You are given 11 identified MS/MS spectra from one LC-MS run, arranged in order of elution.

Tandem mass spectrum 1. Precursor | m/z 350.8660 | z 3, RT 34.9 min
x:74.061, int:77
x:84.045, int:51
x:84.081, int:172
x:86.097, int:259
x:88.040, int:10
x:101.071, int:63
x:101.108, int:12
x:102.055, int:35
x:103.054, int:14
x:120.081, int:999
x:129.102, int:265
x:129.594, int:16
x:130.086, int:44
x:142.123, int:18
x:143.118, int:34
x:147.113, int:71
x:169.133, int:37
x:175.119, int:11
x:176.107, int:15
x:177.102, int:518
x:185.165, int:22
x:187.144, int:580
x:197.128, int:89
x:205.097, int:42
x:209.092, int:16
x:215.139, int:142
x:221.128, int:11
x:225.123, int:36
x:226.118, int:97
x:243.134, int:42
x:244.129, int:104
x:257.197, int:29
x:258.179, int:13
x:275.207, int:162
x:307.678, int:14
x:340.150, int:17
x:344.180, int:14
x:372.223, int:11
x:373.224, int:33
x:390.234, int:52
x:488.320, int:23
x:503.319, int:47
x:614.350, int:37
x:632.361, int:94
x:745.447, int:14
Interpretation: GFTLEIDKK
ID confidence: 99%
Elemental formula: C48H79N11O15
Error: +0.4 ppm
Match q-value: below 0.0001
Ions assigned: 74.06 y1++, 84.05 imm(E-H2O), 84.08 imm(K-NH3), 86.10 imm(L/I), 88.04 imm(D), 101.11 imm(K), 102.06 imm(E), 120.08 imm(F), 129.10 y1-H2O, 129.59 y2-NH3++, 130.09 y1-NH3, 147.11 y1, 177.10 a2, 187.14 internal TL-CO, 197.13 internal TL-H2O, 205.10 b2, 215.14 internal TL, 225.12 internal LE-H2O, 243.13 internal LE, 244.13 internal DK, 257.20 y2-H2O, 258.18 y2-NH3, 275.21 y2, 307.68 y5-H2O++, 344.18 internal TLE, 372.22 y3-H2O, 373.22 y6++, 390.23 y3, 503.32 y4, 614.35 y5-H2O, 632.36 y5, 745.45 y6

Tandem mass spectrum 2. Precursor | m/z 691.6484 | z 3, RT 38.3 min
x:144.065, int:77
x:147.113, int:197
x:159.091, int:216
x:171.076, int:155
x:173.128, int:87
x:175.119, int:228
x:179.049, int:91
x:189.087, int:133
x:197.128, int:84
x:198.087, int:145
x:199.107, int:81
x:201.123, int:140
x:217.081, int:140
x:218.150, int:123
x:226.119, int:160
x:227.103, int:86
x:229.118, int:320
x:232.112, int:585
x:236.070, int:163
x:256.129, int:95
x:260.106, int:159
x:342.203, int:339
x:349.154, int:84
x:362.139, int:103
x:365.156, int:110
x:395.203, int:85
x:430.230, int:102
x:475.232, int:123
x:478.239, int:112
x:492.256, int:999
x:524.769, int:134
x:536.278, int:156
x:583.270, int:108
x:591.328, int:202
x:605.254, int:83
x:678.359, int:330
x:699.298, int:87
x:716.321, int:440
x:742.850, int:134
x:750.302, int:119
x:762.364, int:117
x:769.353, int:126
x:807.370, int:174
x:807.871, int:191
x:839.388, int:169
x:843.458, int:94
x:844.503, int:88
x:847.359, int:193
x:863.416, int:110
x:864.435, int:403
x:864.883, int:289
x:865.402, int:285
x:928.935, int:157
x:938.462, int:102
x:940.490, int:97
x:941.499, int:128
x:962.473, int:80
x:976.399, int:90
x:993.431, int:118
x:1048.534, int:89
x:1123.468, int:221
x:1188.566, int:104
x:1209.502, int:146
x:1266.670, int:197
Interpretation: TDKDEGREYDWSVPYGR
ID confidence: 99%
Elemental formula: C90H129N25O32
Error: -0.1 ppm
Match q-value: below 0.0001
Ions assigned: 159.09 imm(W), 175.12 y1, 189.09 a2, 217.08 b2, 395.20 y3, 475.23 y4-NH3, 492.26 y4, 591.33 y5, 605.25 b10++, 678.36 y6, 742.85 y12++, 807.37 y13++, 807.87 y13++ isotope, 864.44 y7, 864.88 y14++, 928.94 y15++, 1209.50 b10

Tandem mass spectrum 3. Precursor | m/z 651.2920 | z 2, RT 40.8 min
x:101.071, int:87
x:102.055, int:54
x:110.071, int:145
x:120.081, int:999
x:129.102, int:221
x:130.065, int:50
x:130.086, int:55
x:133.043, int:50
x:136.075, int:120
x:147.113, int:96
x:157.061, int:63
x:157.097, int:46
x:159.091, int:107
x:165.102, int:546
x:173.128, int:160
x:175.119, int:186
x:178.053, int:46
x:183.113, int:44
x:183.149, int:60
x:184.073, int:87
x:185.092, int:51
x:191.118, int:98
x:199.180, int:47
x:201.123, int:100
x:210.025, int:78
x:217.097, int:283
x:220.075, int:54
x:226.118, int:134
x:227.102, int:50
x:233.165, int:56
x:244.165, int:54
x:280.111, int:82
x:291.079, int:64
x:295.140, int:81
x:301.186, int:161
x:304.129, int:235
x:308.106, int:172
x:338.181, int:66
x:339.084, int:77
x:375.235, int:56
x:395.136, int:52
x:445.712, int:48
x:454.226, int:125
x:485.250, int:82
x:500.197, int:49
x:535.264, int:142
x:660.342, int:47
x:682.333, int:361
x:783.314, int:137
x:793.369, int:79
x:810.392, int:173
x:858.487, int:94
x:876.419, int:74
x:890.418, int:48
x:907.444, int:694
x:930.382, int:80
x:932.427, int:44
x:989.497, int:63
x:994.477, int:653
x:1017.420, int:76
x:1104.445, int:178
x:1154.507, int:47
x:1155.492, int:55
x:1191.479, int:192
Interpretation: FC[Carbamidomethyl]SPQFC[Carbamidomethyl]SLR
ID confidence: 99%
Elemental formula: C56H84N16O16S2
Error: +0.1 ppm
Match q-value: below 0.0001
Protein match: Uncharacterized protein (LOC101111693, A0AC11DWU9)
Protein's organism: Ovis aries
Ions assigned: 101.07 imm(Q), 120.08 imm(F), 133.04 imm(C(cam)), 157.10 internal SP-CO, 173.13 internal SL-CO, 175.12 y1, 183.11 internal SL-H2O, 185.09 internal SP, 201.12 internal SL, 226.12 internal PQ, 280.11 a2, 308.11 b2, 375.24 y3, 395.14 b3, 445.71 y7-NH3++, 454.23 y7++, 535.26 y4, 682.33 y5, 793.37 y6-NH3, 810.39 y6, 890.42 y7-NH3, 907.44 y7, 994.48 y8, 1154.51 y9

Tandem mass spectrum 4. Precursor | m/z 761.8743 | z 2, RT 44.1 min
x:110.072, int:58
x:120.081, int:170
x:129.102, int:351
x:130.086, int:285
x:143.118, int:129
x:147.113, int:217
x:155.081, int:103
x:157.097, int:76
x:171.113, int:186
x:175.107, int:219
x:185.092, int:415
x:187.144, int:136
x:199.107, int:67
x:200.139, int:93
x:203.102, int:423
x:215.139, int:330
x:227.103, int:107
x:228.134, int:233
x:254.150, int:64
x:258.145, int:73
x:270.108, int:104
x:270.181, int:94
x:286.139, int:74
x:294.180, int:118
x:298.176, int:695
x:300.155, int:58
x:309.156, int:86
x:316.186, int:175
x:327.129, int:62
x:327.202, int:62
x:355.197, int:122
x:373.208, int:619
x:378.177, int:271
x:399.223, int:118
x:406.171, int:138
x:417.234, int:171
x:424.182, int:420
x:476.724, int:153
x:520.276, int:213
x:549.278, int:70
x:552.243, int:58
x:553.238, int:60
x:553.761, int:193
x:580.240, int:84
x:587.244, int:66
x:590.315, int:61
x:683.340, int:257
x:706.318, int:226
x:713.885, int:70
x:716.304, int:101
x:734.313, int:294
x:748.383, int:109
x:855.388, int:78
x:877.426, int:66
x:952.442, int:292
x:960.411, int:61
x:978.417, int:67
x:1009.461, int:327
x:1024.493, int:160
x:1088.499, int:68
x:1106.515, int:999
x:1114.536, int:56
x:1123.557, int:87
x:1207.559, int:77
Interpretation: TTLTPGPGDYFPEK
ID confidence: 99%
Elemental formula: C70H103N15O23
Error: -0.7 ppm
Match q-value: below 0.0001
Ions assigned: 120.08 imm(F), 129.10 y1-H2O, 130.09 y1-NH3, 147.11 y1, 155.08 internal PG, 175.11 a2, 185.09 b2-H2O, 187.14 internal TL-CO, 199.11 internal TP, 203.10 b2, 215.14 internal TL, 227.10 internal PE, 258.15 y2-H2O, 270.11 internal PGD, 298.18 b3-H2O, 309.16 internal PGPG, 316.19 b3, 327.13 internal GPGD, 355.20 y3-H2O, 373.21 y3, 399.22 b4-H2O, 417.23 b4, 424.18 internal PGPGD, 476.72 y8++, 520.28 y4, 553.76 y10++, 580.24 internal PGDYF, 587.24 internal PGPGDY, 683.34 y5, 855.39 y7, 952.44 y8, 1009.46 y9, 1088.50 y10-H2O, 1106.52 y10, 1207.56 y11
Probably co-isolated: AVVQVFEGTSGIDAK [z=2] - 171.11 b2, 270.18 b3, 590.32 y6, 748.38 y8, 877.43 y9, 1024.49 y10, 1123.56 y11

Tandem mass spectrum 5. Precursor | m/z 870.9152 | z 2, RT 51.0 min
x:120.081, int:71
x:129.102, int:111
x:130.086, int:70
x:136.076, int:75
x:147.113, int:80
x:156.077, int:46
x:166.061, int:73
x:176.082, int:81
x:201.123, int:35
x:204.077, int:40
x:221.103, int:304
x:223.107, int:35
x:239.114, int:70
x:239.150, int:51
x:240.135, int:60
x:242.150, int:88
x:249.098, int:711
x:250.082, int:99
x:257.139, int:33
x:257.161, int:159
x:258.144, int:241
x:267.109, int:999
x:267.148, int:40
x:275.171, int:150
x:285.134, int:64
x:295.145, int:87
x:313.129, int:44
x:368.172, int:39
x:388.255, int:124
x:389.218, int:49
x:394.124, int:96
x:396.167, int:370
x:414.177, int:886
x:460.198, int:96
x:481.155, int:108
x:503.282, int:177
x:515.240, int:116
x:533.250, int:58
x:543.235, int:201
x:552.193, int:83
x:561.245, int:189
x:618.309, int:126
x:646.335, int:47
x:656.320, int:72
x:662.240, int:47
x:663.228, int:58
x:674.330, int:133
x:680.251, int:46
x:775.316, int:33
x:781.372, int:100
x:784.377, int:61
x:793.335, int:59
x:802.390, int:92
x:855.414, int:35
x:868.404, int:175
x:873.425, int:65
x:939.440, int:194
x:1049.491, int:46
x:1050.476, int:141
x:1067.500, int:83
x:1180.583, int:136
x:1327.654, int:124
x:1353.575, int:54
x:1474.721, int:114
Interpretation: EHFFLQASYDDIQK
ID confidence: 99%
Elemental formula: C80H113N19O25
Error: +0.2 ppm
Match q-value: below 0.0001
Protein match: Inactive ribonuclease-like protein 9 (JEQ12_017984, A0A836D054)
Protein's organism: Ovis aries
Ions assigned: 120.08 imm(F), 129.10 y1-H2O, 130.09 y1-NH3, 136.08 imm(Y), 147.11 y1, 239.11 a2, 242.15 internal LQ, 249.10 b2-H2O, 257.14 internal HF-CO, 257.16 y2-H2O, 258.14 y2-NH3, 267.11 b2, 267.15 internal FF-CO, 275.17 y2, 285.13 internal HF, 295.15 internal FF, 388.26 y3, 389.22 internal FLQ, 394.12 internal YDD, 396.17 b3-H2O, 414.18 b3, 481.16 internal SYDD, 503.28 y4, 533.25 a4, 543.24 b4-H2O, 561.25 b4, 618.31 y5, 646.34 a5, 656.32 b5-H2O, 674.33 b5, 781.37 y6, 784.38 b6-H2O, 802.39 b6, 855.41 b7-H2O, 868.40 y7, 873.43 b7, 939.44 y8, 1049.49 y9-H2O, 1050.48 y9-NH3, 1067.50 y9, 1180.58 y10, 1327.65 y11, 1353.58 b11, 1474.72 y12

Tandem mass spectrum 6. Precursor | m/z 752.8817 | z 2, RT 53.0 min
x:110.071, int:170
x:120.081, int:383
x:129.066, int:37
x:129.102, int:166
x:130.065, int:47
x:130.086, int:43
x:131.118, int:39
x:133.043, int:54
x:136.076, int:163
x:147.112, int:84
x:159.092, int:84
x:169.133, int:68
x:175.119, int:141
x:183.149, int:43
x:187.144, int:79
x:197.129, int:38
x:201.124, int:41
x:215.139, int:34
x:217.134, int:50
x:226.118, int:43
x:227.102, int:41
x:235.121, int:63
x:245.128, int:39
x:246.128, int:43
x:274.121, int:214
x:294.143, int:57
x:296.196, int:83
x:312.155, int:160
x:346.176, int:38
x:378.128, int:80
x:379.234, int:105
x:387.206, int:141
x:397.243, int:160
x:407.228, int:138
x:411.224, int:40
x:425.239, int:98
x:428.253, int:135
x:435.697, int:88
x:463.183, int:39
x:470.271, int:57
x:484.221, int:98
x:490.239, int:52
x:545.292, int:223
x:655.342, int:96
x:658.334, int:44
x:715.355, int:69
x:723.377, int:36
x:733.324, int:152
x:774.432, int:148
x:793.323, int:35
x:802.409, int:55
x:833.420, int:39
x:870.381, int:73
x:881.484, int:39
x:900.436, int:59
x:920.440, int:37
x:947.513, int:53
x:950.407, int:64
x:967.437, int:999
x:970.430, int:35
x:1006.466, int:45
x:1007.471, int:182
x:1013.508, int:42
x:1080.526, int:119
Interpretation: [Gln->pyro-Glu]-QVTIIPHNEWER
ID confidence: 99%
Elemental formula: C68H101N19O20
Error: +1.2 ppm
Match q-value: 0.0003
Ions assigned: 110.07 imm(H), 159.09 imm(W), 175.12 y1, 294.14 b3-H2O, 312.16 b3, 397.24 a4, 407.23 b4-H2O, 425.24 b4, 435.70 y6++, 484.22 y7++, 490.24 y3, 733.32 y5, 793.32 internal PHNEWE, 870.38 y6, 950.41 y7-NH3, 967.44 y7, 1080.53 y8

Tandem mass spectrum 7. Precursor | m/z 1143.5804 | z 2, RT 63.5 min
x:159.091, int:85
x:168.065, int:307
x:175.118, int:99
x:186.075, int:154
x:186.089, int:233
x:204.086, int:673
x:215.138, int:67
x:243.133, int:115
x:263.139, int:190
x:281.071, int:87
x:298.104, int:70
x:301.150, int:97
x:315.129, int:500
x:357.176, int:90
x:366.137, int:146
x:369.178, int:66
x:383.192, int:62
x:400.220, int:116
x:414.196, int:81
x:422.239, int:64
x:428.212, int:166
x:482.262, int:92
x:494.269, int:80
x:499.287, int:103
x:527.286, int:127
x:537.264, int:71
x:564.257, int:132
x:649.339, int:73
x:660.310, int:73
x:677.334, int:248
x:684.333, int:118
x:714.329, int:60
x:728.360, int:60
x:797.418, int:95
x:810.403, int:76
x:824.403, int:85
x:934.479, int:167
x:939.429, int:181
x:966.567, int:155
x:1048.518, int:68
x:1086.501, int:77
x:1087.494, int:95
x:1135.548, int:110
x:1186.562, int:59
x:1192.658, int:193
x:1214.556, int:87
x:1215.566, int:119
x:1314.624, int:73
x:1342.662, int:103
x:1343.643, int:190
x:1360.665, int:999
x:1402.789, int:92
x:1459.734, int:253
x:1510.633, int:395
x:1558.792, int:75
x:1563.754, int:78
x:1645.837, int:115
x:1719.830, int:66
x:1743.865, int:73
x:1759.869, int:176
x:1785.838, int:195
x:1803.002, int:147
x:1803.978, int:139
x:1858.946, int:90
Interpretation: GQEIVNSVVPQSNHIFDFQK
ID confidence: 99%
Elemental formula: C102H156N28O32
Error: +1.0 ppm
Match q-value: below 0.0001
Ions assigned: 186.09 b2, 215.14 internal EI-CO, 243.13 internal EI, 298.10 b3-NH3, 301.15 internal VNS, 315.13 b3, 400.22 a4, 422.24 y3, 428.21 b4, 499.29 a5, 527.29 b5, 537.26 y4, 677.33 internal PQSNHI, 684.33 y5, 728.36 b7, 797.42 y6, 810.40 b8-NH3, 934.48 y7, 1048.52 y8, 1135.55 y9, 1342.66 y11-H2O, 1343.64 y11-NH3, 1360.67 y11, 1459.73 y12, 1558.79 y13, 1645.84 y14, 1759.87 y15, 1858.95 y16

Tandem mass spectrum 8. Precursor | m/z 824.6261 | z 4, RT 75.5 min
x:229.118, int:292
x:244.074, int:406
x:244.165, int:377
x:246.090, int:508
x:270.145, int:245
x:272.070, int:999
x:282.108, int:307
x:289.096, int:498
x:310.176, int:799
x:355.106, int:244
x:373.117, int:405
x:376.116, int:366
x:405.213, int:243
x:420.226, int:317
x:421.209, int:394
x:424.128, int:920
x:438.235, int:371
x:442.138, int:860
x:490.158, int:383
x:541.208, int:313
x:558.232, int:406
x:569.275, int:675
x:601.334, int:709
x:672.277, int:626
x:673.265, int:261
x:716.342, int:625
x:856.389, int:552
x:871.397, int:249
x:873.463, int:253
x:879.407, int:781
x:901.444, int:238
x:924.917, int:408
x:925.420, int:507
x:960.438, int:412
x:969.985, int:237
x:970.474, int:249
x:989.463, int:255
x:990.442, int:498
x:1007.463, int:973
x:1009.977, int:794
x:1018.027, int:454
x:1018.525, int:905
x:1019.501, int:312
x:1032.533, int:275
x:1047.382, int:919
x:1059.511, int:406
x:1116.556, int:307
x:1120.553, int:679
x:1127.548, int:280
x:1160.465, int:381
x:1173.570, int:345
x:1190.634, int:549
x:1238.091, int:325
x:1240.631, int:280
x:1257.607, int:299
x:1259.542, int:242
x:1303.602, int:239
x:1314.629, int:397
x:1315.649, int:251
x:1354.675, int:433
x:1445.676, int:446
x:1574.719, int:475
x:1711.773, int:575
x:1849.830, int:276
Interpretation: QC[Carbamidomethyl]TSVNMEDLVVAHHEMGHIQYFMQYK
ID confidence: 99%
Elemental formula: C143H215N39O43S4
Error: +1.0 ppm
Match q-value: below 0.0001
Ions assigned: 229.12 internal DL, 246.09 internal NM, 272.07 b2-NH3, 289.10 b2, 310.18 y2, 373.12 b3-NH3, 376.12 internal MED, 405.21 internal IQY, 420.23 y3-H2O, 421.21 y3-NH3, 438.24 y3, 490.16 internal NMED, 558.23 b5-H2O, 569.28 y4, 672.28 b6-H2O, 673.27 b6-NH3, 716.34 y5, 856.39 y13++, 879.41 y6, 924.92 y14++, 925.42 y14++ isotope, 960.44 y15++, 990.44 y7-NH3, 1007.46 y7, 1009.98 y16++, 1047.38 b9-H2O, 1059.51 y17++, 1120.55 y8, 1160.47 b10-H2O, 1173.57 y19++, 1238.09 y20++, 1257.61 y9, 1259.54 b11-H2O, 1303.60 y21++, 1314.63 y10, 1445.68 y11, 1574.72 y12, 1711.77 y13

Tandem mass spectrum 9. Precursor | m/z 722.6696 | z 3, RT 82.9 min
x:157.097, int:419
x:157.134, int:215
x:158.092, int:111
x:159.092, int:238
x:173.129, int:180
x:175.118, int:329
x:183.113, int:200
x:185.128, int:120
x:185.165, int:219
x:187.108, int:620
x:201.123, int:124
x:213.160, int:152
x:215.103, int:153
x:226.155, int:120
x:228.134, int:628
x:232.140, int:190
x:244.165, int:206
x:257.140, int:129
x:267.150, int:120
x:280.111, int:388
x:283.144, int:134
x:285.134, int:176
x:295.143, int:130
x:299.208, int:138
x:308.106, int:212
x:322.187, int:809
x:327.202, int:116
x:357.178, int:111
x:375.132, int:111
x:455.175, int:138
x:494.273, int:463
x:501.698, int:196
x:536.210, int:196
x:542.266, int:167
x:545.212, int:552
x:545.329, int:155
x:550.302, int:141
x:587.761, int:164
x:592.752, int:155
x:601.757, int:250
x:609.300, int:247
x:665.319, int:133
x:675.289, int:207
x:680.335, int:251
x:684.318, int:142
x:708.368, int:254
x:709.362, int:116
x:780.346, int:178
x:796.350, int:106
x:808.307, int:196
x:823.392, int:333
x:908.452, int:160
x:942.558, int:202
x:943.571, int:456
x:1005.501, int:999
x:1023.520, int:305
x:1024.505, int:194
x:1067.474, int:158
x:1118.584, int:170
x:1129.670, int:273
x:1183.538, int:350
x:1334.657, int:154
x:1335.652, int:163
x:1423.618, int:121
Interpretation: DVC[Carbamidomethyl]FFYSEIPKDDLDFR
ID confidence: 99%
Elemental formula: C99H140N22O31S
Error: +4.3 ppm
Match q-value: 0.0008
Protein match: Uncharacterized protein (JEQ12_000629, A0A836AID1)
Protein's organism: Ovis aries
Ions assigned: 158.09 y1-NH3, 175.12 y1, 187.11 a2, 215.10 b2, 322.19 y2, 375.13 b3, 455.18 internal C[Carbamidomethyl]FF, 550.30 y4, 665.32 y5, 684.32 internal PKDDLD, 780.35 y6, 908.45 y7, 1005.50 y8, 1118.58 y9, 1334.66 y11, 1335.65 y11 isotope

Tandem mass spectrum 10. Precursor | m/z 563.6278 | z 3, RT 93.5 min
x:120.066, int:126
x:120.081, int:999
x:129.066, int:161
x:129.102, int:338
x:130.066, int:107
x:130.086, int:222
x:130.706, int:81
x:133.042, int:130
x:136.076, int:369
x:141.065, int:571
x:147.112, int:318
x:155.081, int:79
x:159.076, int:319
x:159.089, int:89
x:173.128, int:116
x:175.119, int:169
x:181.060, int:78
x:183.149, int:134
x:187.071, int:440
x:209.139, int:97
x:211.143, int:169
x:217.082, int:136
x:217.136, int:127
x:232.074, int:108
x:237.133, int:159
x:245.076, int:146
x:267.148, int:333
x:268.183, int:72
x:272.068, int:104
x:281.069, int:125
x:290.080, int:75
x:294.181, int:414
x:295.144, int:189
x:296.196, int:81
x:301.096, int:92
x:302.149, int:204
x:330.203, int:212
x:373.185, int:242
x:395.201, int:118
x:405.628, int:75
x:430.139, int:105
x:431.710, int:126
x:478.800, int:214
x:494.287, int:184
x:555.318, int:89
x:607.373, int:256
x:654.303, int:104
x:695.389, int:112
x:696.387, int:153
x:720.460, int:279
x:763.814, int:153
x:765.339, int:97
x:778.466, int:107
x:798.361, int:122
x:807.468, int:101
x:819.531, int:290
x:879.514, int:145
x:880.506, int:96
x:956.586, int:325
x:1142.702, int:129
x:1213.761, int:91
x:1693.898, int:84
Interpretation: ADEC[Carbamidomethyl]ASVHVLLSLFK
ID confidence: 99%
Elemental formula: C75H121N19O23S
Error: +0.7 ppm
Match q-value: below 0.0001
Ions assigned: 120.08 imm(F), 129.10 y1-H2O, 130.09 y1-NH3, 133.04 imm(C(cam)), 147.11 y1, 159.08 a2, 187.07 b2, 294.18 y2, 395.20 internal ASVH, 478.80 y8++, 607.37 y5, 720.46 y6, 819.53 y7, 956.59 y8, 1142.70 y10

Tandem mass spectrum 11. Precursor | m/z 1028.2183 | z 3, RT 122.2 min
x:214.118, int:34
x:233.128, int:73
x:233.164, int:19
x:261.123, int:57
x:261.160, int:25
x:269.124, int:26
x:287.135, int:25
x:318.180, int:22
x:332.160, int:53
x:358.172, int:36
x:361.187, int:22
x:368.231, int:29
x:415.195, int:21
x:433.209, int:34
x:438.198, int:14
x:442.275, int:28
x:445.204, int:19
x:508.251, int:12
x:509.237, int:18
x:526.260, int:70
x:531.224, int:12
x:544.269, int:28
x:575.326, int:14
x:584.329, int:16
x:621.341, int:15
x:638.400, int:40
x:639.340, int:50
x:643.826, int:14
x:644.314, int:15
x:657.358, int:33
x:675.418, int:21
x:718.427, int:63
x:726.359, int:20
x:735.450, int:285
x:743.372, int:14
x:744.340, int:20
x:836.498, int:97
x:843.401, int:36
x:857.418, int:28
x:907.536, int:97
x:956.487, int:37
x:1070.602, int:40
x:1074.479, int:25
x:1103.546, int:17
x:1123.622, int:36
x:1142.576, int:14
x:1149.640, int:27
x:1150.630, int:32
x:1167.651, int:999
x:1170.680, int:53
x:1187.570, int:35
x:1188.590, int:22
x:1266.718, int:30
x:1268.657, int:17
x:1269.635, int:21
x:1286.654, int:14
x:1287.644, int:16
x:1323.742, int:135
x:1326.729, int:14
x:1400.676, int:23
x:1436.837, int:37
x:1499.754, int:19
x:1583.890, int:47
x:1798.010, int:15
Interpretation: GTQASVLGNDMLVNVFLGVPYATPPVGPLR
ID confidence: 99%
Elemental formula: C140H224N36O40S
Error: +0.3 ppm
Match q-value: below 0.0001
Ions assigned: 214.12 internal VN, 233.13 internal PY-CO, 233.16 internal FL-CO, 261.12 internal PY, 261.16 internal FL, 269.12 b3-H2O, 287.14 b3, 318.18 internal FLG, 332.16 internal PYA, 358.17 b4, 361.19 internal NVF, 368.23 y7++, 433.21 internal PYAT, 442.28 y4, 445.20 b5, 526.26 b6-H2O, 544.27 b6, 575.33 y11-H2O++, 584.33 y11++, 638.40 y6, 639.34 b7-H2O, 657.36 b7, 718.43 y7-NH3, 735.45 y7, 836.50 y8, 907.54 y9, 1070.60 y10, 1074.48 b11, 1149.64 y11-H2O, 1150.63 y11-NH3, 1167.65 y11, 1187.57 b12, 1266.72 y12, 1286.65 b13, 1323.74 y13, 1400.68 b14, 1436.84 y14, 1499.75 b15, 1583.89 y15

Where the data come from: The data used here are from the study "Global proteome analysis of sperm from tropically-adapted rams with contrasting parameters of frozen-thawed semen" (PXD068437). The sample was obtained from Ovis aries. Sample details: strain: hair sheep. Digestion enzyme: trypsin. Spectrometer: Q Exactive Plus.